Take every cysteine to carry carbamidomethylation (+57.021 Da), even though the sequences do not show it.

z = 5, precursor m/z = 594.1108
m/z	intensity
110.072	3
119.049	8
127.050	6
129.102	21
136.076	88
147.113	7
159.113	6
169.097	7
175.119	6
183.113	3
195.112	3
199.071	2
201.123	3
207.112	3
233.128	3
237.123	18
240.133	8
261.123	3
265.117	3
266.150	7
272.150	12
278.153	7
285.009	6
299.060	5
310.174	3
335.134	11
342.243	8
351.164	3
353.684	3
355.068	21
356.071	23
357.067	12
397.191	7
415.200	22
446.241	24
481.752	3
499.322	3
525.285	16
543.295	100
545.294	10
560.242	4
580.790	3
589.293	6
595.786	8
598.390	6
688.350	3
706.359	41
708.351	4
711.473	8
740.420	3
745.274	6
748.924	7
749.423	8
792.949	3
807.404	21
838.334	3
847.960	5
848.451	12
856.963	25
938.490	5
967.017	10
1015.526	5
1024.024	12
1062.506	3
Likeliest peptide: KKLEVLQSQKGQESEYGNITYPPAMK (firm)
Chemical formula: C131H212N34O42S
Mass error: -1.4 ppm
Taxon: Homo sapiens
Measured neutral mass: 2965.518 Da
Order not fixed by the main ion series: L3-E4, Q7-E13, S14-E15, G17-N18, P23-A24
Fragment matches: [(543.295, "y5"), (136.076, "imm. Y"), (706.359, "y6"), (856.963, "b15 2+"), (446.241, "y4"), (807.404, "y7"), (129.102, "b2 2+"), (237.123, "int TY-CO"), (848.451, "b15-NH3 2+"), (1024.024, "b18 2+"), (272.150, "y5 2+"), (335.134, "int YGN"), (749.423, "b13 2+ isotope"), (711.473, "b6"), (266.150, "int PPA"), (397.191, "int PPAM"), (748.924, "b13 2+"), (278.153, "y2"), (147.113, "y1"), (169.097, "int PA"), (598.390, "b5"), (938.490, "b16 2+"), (847.960, "b15-H2O 2+"), (265.117, "int TY"), (261.123, "y2-NH3"), (353.684, "y6 2+"), (499.322, "b4"), (195.112, "int PP")]

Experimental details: This sample is of Homo sapiens origin. The protein sample was treated with trypsin for digestion. The peptide ions were fragmented by HCD.